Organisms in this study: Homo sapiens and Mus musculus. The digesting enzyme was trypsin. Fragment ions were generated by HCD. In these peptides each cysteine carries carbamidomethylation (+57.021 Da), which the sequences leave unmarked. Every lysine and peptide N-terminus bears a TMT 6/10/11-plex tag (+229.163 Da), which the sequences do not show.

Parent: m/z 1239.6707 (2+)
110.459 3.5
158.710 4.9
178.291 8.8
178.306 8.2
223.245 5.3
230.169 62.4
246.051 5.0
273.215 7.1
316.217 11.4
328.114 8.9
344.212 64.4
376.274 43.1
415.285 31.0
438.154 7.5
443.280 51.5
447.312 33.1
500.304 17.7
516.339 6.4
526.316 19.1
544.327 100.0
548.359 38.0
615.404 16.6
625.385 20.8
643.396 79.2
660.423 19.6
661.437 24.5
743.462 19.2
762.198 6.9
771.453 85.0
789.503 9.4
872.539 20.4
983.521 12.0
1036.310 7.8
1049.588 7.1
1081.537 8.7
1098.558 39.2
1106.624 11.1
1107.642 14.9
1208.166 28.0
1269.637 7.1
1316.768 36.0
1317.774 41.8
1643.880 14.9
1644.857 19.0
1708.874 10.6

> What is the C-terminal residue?
Lysine [K].

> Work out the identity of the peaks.
376.274 y1 +K; 447.312 y2 +A; 548.359 y3 +T; 661.437 y4 +L; 789.503 y5 +Q; 344.212 b1 +N; 443.280 b2 +V; 544.327 b3 +T; 643.396 b4 +V; 771.453 b5 +Q; 1098.558 b8 +PDD; 872.539 y6-CH4SO; 1316.768 y10-CH4SO; 1643.880 y13-CH4SO; 526.316 b3-H2O; 625.385 b4-H2O; 1081.537 b8-NH3; 316.217 a1; 415.285 a2; 615.404 a4; 743.462 a5; 328.114 PDD internal; 230.169 whole tag; 1317.774 y10-CH4SO iso1

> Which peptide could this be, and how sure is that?
NVTVQPDDPISFM(ox)QLTAK
How sure: 0.99

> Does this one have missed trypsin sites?
Count: 0.

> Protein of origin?
Coatomer subunit beta (COPB1, P53618, Homo sapiens), residues 662 to 679 (not unique: other genes encoding it, 1).

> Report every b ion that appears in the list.
b1, b2, b3, b4, b5 and b8.

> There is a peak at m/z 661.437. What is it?
The signal at m/z 661.437 is annotated y4: the last 4 residues (LTAK), charge 1+.